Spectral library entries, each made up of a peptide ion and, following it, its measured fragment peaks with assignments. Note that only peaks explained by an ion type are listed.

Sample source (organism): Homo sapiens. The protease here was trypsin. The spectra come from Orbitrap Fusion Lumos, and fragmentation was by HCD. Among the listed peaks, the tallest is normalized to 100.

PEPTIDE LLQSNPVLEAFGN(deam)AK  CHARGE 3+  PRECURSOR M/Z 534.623
<pre>
147.113/31.2 <y1>
199.181/50.9 <a2>
201.123/16.7 <y2-NH3>
218.150/40.8 <y2>
227.175/28.2 <b2>
314.171/12.6 <LEA internal>
330.141/11.3 <QSN internal>
333.178/17.5 <y3>
390.199/31.8 <y4>
537.267/26.2 <y5>
538.299/26.8 <b5-H2O>
556.309/66.3 <b5>
608.304/44.9 <y6>
653.358/16.6 <b6>
737.347/55.9 <y7>
850.431/100.0 <y8>
</pre>
Match probability: 99%